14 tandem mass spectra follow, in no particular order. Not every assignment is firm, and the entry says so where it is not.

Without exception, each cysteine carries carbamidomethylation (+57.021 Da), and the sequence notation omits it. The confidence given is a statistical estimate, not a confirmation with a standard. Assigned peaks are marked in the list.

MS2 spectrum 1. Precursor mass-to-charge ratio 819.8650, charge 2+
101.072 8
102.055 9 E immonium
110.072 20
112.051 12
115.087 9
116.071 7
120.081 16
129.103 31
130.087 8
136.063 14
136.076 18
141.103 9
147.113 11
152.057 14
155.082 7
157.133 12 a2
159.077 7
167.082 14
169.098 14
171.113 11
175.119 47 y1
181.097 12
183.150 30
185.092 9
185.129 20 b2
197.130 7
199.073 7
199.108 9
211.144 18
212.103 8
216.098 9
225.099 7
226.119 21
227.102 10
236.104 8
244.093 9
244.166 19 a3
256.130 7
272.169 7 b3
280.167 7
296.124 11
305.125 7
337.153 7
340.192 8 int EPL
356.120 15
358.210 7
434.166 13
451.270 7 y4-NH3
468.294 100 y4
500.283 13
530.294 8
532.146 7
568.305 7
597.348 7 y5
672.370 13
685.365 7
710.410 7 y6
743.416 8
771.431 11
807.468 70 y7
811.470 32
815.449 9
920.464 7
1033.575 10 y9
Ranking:
1) LASS[Phospho]S[Phospho]PEPLEPPVR: 75%
2) LAS[Phospho]SS[Phospho]PEPLEPPVR: 15%
3) LAS[Phospho]S[Phospho]SPEPLEPPVR: 5%
The fragments leave the site open.
Precursor neutral mass: 1637.715 Da

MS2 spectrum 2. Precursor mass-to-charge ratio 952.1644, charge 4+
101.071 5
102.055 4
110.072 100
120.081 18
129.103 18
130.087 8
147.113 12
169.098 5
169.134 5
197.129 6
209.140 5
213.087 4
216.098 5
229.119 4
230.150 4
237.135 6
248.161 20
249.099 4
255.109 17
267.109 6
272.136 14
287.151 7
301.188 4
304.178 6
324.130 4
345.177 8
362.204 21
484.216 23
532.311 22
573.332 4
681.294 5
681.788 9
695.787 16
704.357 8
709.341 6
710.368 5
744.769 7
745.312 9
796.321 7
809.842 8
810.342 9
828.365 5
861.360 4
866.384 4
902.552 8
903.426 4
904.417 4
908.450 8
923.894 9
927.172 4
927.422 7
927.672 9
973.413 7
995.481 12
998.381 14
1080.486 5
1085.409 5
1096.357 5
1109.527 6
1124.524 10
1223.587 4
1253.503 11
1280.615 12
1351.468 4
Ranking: unknown
Precursor neutral mass: 3804.628 Da

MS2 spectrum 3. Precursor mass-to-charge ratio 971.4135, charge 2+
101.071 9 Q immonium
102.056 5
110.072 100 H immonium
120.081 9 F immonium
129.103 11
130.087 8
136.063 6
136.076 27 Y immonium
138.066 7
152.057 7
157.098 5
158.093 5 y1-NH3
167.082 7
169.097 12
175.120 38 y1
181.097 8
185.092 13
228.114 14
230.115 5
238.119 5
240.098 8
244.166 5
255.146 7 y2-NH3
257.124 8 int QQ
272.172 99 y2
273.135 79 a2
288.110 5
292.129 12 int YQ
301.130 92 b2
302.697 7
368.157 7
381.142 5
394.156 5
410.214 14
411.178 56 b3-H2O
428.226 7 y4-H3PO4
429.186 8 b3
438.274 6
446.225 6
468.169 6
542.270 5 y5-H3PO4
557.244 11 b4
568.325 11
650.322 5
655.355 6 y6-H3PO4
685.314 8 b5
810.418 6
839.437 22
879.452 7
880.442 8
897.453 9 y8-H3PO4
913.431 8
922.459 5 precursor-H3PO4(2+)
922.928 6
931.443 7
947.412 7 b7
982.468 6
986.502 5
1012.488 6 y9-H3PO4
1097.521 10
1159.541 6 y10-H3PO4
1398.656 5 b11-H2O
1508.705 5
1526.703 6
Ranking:
1) HYQQQFDQNLNSS[Phospho]PR: 90%
2) HYQQQFDQNLNS[Phospho]SPR: 10%
The fragments leave the site open.
Monoisotopic mass: 1940.8167 Da; Precursor neutral mass: 1940.812 Da; Order not fixed by the main ion series: H1-Y2, F6-D7, Q8-S13

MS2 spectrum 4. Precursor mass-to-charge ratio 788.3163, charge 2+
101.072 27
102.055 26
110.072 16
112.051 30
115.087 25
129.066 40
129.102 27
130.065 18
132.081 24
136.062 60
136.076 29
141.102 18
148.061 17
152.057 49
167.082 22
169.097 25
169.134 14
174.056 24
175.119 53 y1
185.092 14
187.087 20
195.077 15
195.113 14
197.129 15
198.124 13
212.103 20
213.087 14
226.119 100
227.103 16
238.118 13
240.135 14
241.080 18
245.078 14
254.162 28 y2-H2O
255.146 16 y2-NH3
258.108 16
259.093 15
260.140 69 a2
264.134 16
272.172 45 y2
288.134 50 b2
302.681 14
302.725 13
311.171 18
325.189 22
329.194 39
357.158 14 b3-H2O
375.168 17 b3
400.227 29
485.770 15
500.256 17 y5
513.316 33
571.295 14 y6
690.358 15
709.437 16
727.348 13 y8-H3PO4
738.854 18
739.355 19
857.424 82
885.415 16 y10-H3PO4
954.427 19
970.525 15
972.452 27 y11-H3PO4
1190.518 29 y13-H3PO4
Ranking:
1) TWSMSSAS[Phospho]SAGGNPR: 55%
2) TWSMSSASS[Phospho]AGGNPR: 25%
3) TWSMSS[Phospho]ASSAGGNPR: 10%
The fragments leave the site open.
Precursor neutral mass: 1574.618 Da

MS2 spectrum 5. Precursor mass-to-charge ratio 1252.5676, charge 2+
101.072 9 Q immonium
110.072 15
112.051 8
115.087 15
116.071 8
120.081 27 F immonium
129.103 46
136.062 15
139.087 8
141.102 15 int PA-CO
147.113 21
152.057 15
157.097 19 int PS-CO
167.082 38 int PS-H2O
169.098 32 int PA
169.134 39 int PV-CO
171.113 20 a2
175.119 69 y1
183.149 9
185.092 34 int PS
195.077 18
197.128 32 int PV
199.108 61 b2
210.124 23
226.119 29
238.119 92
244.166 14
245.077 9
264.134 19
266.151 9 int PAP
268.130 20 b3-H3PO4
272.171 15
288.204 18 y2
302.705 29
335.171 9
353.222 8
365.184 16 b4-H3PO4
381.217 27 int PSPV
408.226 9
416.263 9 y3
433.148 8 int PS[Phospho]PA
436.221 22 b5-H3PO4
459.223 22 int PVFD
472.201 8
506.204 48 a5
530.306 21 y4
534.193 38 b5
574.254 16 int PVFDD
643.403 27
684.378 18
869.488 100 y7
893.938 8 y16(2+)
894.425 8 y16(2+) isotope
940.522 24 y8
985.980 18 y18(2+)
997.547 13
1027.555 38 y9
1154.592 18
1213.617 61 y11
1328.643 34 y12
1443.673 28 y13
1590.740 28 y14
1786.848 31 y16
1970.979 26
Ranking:
1) TPS[Phospho]PAPSPVFDDGESAPELNQLR: 95%
Monoisotopic mass: 2503.1268 Da; Precursor neutral mass: 2503.121 Da; Order not fixed by the main ion series: T1-P2, S3-A5, P6-S7, P8-V9, G13-E14, P17-L19

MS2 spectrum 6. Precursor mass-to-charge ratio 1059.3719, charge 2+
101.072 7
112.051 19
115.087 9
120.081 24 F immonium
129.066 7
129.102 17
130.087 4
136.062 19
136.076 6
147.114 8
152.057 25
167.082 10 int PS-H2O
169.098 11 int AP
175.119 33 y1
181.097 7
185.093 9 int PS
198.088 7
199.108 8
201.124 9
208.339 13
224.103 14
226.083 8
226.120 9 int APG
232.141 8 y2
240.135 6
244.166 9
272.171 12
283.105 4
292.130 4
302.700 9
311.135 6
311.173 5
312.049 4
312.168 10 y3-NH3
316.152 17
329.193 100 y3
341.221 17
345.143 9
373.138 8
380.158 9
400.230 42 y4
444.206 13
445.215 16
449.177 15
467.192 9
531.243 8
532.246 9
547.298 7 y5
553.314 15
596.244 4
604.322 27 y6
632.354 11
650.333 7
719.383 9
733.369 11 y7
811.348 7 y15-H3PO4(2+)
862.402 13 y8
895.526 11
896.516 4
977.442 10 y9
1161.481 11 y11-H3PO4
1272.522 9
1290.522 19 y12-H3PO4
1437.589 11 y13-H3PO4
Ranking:
1) SSS[Phospho]GPSFES[Phospho]DDEEGFAPGR: 35%
2) SS[Phospho]SGPSFES[Phospho]DDEEGFAPGR: 35%
3) S[Phospho]SSGPSFES[Phospho]DDEEGFAPGR: 20%
4) SSSGPS[Phospho]FES[Phospho]DDEEGFAPGR: 10%
The fragments leave the site open.
Precursor neutral mass: 2116.729 Da

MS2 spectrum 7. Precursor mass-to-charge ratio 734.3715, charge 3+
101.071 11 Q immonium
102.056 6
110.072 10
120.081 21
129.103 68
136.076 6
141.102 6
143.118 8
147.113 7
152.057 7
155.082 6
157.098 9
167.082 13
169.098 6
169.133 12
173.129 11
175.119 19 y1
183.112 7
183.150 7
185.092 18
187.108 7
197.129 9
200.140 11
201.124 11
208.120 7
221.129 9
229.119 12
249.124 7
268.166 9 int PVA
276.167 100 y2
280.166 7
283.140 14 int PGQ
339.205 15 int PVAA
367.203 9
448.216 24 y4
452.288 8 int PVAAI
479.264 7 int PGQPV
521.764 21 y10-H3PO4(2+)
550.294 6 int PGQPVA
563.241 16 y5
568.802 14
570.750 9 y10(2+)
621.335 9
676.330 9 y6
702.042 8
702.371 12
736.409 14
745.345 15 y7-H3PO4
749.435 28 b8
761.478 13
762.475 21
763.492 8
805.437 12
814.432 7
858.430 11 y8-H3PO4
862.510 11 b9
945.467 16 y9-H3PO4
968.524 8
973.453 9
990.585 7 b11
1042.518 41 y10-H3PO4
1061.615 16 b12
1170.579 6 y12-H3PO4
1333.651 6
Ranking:
1) KPGQPVAAIAGAPSIS[Phospho]IDGDTR: 98%
Monoisotopic mass: 2200.0889 Da; Precursor neutral mass: 2200.093 Da; Order not fixed by the main ion series: K1-A8, A10-G11, P13-S16, G19-D20

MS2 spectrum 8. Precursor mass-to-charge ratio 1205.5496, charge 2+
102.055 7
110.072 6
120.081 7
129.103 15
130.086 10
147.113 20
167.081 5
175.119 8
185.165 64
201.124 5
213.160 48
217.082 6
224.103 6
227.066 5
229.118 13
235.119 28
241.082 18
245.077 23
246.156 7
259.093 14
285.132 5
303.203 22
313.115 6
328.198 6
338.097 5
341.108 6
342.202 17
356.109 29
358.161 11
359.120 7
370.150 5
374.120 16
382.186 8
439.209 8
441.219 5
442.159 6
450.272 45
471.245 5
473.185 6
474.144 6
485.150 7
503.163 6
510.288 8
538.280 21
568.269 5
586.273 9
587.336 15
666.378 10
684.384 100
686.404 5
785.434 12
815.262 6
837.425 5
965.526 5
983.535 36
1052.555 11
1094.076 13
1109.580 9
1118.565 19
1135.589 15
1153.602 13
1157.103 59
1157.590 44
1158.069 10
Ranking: unknown
Precursor neutral mass: 2409.085 Da

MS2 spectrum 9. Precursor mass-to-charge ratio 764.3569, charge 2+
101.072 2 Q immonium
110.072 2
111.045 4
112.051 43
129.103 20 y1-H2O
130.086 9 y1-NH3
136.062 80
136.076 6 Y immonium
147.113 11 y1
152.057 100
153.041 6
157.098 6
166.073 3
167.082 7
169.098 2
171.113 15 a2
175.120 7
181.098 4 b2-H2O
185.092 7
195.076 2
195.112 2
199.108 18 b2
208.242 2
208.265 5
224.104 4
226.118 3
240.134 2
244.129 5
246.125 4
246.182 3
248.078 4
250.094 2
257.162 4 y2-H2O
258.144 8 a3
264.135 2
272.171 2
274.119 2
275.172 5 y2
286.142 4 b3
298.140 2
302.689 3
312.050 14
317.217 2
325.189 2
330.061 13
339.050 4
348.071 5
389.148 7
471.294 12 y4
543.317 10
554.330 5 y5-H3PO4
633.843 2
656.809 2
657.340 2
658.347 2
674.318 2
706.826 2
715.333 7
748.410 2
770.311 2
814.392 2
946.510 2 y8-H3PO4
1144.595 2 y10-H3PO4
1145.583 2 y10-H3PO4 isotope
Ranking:
1) TPSPTTYQT[Phospho]PVQK: 90%
2) TPSPTT[Phospho]YQTPVQK: 5%
The fragments leave the site open.
Monoisotopic mass: 1526.7018 Da; Precursor neutral mass: 1526.699 Da; Order not fixed by the main ion series: T1-P2, P4-T9, P10-V11

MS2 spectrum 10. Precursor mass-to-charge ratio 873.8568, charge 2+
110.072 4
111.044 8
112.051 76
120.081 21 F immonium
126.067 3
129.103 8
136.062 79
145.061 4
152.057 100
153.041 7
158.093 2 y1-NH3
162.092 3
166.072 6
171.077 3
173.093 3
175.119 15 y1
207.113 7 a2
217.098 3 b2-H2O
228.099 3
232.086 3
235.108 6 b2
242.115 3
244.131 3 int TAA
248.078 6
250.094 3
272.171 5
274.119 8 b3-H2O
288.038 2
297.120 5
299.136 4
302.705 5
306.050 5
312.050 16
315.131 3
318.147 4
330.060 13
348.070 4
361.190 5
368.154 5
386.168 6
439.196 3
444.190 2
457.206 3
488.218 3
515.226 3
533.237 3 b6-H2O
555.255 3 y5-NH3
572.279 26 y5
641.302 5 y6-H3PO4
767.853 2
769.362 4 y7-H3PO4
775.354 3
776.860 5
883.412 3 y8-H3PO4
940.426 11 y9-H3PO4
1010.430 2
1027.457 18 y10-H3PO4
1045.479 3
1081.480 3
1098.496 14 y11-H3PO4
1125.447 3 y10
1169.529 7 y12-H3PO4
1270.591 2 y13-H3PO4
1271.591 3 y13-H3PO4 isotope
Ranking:
1) FSGSTAASGNQS[Phospho]PNGER: 99%
Monoisotopic mass: 1745.7006 Da; Precursor neutral mass: 1745.699 Da; Order not fixed by the main ion series: F1-S2, G3-A7, S8-S12, P13-E16

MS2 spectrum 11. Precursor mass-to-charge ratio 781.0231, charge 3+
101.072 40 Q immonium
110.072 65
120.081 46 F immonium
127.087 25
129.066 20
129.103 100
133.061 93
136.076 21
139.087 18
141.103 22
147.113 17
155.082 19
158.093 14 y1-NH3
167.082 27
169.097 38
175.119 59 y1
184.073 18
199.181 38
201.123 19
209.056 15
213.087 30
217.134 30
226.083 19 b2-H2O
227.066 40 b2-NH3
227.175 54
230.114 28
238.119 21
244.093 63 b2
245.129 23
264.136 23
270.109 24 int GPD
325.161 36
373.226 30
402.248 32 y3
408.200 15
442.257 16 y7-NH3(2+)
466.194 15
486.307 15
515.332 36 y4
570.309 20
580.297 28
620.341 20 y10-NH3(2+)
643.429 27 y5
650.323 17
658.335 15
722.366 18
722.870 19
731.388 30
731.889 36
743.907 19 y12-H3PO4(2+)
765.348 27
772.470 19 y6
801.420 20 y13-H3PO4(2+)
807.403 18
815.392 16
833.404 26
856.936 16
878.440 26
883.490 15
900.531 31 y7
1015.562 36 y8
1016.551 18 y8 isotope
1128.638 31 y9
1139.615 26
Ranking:
1) DQGPDQDT[Phospho]FQLDQEKLNLR with an M+1 precursor: 99%
Monoisotopic mass: 2339.0431 Da; Precursor neutral mass: 2340.047 Da (M+1 peak); Order not fixed by the main ion series: D1-Q2, G3-Q10, N17-L18

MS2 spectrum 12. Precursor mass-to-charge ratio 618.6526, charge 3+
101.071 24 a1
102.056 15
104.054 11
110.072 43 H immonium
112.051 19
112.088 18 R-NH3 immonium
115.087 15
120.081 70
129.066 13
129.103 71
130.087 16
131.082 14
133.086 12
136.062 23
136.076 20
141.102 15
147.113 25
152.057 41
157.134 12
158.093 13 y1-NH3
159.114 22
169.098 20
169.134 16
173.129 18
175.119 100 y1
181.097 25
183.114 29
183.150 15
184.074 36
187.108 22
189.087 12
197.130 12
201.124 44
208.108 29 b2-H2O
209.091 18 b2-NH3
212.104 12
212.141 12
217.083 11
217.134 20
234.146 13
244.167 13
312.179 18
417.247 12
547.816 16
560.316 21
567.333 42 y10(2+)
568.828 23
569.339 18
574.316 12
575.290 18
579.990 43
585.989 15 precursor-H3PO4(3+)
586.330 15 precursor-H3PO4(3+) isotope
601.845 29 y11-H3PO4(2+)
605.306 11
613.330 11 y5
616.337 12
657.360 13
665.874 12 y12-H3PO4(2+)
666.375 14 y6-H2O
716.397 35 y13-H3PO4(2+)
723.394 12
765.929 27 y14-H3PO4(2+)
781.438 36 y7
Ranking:
1) QPVTQS[Phospho]PVRPALSHTR: 98%
Monoisotopic mass: 1852.9309 Da; Precursor neutral mass: 1852.936 Da; Order not fixed by the main ion series: Q1-S6, P7-R9, P10-A11, L12-T15

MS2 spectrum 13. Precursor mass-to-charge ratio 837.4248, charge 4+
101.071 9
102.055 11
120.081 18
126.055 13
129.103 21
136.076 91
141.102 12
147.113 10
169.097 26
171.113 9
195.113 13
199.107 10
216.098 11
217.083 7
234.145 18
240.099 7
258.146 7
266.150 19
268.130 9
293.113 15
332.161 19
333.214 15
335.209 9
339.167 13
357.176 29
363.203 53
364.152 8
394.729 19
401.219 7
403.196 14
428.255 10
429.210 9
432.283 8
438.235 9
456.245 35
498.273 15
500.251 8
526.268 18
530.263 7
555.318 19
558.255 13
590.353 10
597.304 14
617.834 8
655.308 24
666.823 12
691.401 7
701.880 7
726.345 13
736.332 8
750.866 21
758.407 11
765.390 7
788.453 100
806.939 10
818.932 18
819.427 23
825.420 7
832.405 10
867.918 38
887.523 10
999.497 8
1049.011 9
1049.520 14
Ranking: unassigned
Precursor neutral mass: 3345.670 Da

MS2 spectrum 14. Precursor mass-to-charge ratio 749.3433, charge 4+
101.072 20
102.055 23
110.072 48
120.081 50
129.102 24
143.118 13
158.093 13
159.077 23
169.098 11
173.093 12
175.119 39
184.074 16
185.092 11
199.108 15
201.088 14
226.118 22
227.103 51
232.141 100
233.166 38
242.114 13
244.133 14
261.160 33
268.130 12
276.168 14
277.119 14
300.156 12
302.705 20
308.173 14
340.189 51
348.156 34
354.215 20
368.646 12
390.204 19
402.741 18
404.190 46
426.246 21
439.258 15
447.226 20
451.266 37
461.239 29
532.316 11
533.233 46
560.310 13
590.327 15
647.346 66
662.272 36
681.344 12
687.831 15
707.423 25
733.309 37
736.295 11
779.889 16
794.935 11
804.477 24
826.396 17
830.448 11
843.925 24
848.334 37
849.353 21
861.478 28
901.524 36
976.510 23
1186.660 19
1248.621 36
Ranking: not identified
Precursor neutral mass: 2993.344 Da

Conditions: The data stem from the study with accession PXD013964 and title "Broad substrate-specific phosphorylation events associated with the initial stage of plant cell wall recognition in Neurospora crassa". Source organism: Neurospora crassa. The peptides were measured on Q Exactive.